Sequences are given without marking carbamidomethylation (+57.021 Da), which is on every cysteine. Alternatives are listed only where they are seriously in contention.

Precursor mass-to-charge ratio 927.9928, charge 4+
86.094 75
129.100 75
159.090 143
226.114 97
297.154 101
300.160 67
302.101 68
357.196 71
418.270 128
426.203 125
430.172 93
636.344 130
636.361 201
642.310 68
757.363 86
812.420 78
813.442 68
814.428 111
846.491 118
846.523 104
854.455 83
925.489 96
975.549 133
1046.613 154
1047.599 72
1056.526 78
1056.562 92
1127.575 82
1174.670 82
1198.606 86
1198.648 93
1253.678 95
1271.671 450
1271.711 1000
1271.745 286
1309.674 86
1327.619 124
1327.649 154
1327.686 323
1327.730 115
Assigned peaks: 86.094 -> imm L/I, 129.100 -> y1-H2O, 159.090 -> imm W, 297.154 -> int(PQA), 418.270 -> y4, 636.344 -> y12^2, 757.363 -> b14^2, 814.428 -> y15^2, 846.491 -> y8, 975.549 -> y9, 1056.526 -> b10, 1127.575 -> b11, 1198.606 -> b12, 1253.678 -> y12-H2O, 1271.671 -> y12, 1327.649 -> b13
Candidates: {"KLGGDNTQLEAAEWLGLLGDEQVPQAESILDALSK": "strong, 90%"}
Error: +14.2 ppm; Bonds covered: 10 of 34; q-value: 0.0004; Protein: Alpha-aminoadipic semialdehyde synthase, mitochondrial (AASS, Q9UDR5); Taxon: Homo sapiens; Order not fixed by the main ion series: K1-E10, L15-D20, E21-V23, P24-A26, S28-D31, A32-K35

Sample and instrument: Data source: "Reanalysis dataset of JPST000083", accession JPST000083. Sample from Homo sapiens. Deep proteome profiling of a human induced pluripotent stem cell line by single-shot LC-MS/MS on a two-meter monolithic silica C18 capillary column without prefractionation. there are no experimental groups. Recorded for this sample: strain: 414C2 induced pluripotent stem cell line; material: cells. Proteins were proteolysed with trypsin. Recorded on TripleTOF 5600.